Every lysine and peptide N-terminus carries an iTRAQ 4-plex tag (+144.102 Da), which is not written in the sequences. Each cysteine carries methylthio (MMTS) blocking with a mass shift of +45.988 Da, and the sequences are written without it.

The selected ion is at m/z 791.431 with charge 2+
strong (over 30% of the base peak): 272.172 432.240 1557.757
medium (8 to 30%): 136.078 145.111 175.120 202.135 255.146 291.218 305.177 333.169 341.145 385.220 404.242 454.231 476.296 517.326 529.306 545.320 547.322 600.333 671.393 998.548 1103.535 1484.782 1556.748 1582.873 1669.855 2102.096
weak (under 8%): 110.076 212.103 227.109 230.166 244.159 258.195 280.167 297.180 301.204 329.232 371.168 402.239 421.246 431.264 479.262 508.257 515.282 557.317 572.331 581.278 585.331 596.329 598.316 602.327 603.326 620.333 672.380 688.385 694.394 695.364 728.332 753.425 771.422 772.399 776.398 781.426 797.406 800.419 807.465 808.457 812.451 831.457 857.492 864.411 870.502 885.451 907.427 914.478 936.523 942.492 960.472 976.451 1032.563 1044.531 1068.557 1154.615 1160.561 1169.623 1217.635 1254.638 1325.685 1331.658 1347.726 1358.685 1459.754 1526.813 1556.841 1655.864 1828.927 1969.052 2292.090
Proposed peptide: IAWMELFAGQK
Match confidence: high, 90%
Modified residues: only the fixed ones
Molecular formula: C69[13C]6H116N16[15N]2O17S
Theoretical neutral mass: 1580.8629 Da
Intensity explained: 8%
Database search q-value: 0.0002
Fragment ions: 291.218 y(1), 476.296 y(3), 547.322 y(4), 694.394 y(5), 404.242 y(6)^2, 936.523 y(7), 258.195 b(1), 329.232 b(2), 402.239 y(2)-NH3

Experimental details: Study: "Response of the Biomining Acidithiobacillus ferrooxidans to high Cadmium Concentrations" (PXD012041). In terms of species, the sample is from Acidithiobacillus ferrooxidans ATCC 53993. The sample: strain: ATCC 53993; material: cells; itraq mix: control (114), adapted to 100 mM CdSO4 (115), 60 min shock in 75 mM CdSO4 (116). Protease used: trypsin. The data come from TripleTOF 5600.